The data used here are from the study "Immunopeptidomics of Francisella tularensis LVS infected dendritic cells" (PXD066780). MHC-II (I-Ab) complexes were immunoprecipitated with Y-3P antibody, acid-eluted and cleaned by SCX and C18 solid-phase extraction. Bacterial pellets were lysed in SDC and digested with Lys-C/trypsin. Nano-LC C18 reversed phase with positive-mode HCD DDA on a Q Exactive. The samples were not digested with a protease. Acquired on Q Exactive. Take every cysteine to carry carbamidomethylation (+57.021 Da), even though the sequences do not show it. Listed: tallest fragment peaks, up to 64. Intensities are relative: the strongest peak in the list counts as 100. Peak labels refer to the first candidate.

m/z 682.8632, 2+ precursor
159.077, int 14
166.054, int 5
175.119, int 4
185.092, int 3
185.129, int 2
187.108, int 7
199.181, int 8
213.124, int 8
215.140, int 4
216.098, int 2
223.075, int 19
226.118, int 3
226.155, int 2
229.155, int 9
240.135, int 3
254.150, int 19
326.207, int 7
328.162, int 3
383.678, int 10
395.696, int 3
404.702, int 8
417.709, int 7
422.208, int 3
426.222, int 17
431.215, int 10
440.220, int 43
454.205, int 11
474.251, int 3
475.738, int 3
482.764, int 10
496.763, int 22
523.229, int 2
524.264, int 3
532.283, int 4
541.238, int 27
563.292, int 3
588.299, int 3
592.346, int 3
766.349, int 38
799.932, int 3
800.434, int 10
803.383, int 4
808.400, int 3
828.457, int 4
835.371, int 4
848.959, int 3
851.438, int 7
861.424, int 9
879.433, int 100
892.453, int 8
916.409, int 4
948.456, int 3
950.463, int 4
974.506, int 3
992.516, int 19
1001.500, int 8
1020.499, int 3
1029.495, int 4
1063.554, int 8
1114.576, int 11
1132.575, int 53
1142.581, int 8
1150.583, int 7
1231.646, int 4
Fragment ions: y2 +VP (215.140); b2 +AS (159.077); b5 +SAH (454.205); b6 +S (541.238); b8 +PQ (766.349); b8^2+ (383.678); b9 +L (879.433); b9^2+ (440.220); b10 +I (992.516); b10^2+ (496.763); b11 +A (1063.554); b11^2+ (532.283); b12 +S (1150.583); b6-18 (523.229); b9-18 (861.424); b9-18^2+ (431.215); b10-18 (974.506); b12-18 (1132.575); b13-18 (1231.646); a9 (851.438); internal-SP (185.092); internal-IA (185.129); internal-SV (187.108); internal-PQ (226.118)
Candidate: ASSAHSPQLIASVP, 99%
Mods: none
Elemental formula: C59H97N17O20
Calculated monoisotopic mass: 1363.7096 Da
Bonds covered: 8 of 13
Stretches of unproven order: A1-S2, S3-H5, P7-Q8, V13-P14